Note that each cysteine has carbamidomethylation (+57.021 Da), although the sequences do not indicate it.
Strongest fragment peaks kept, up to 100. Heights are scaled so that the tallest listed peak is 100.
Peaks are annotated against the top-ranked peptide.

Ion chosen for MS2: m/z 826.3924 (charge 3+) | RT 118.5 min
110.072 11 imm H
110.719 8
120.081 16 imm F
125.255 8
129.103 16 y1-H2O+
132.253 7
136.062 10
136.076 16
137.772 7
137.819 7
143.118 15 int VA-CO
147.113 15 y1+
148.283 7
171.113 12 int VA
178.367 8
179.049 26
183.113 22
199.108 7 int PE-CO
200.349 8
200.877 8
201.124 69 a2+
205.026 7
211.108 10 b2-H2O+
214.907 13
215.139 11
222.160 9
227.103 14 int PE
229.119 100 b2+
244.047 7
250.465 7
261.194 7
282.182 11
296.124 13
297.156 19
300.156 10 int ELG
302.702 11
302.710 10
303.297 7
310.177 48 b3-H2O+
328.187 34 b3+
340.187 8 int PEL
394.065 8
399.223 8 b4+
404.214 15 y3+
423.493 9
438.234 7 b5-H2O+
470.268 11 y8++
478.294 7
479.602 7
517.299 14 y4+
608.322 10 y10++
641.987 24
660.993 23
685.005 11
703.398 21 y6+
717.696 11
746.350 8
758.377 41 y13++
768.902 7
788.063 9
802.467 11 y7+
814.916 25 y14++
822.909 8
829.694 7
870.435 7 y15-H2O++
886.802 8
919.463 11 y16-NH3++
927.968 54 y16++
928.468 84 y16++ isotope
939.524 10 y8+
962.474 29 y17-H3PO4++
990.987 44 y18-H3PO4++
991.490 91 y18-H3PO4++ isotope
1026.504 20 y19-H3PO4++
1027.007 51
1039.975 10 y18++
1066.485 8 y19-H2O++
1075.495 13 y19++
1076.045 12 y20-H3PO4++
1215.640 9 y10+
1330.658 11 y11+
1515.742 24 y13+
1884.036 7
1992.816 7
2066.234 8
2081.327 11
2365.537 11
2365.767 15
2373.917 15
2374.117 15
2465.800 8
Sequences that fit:
1. EVVAGS[Phospho]PELGQDFEHVSVLQEK (firm, 99%)
Elemental formula: C105H166N27O40P
Matched intensity: 63%
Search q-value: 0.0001
Protein match: Spectrin beta chain, non-erythrocytic 4 (SPTBN4, Q9H254)
Order not fixed by the main ion series: E1-V2, G5-S6, P7-E8, G10-Q11, F13-E14, S17-V18, Q20-E21

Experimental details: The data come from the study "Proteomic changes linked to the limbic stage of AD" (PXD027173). The biological source of the sample is Homo sapiens. Proteolysis: trypsin. The measurements used Q Exactive HF as the mass spectrometer and HCD for fragmentation.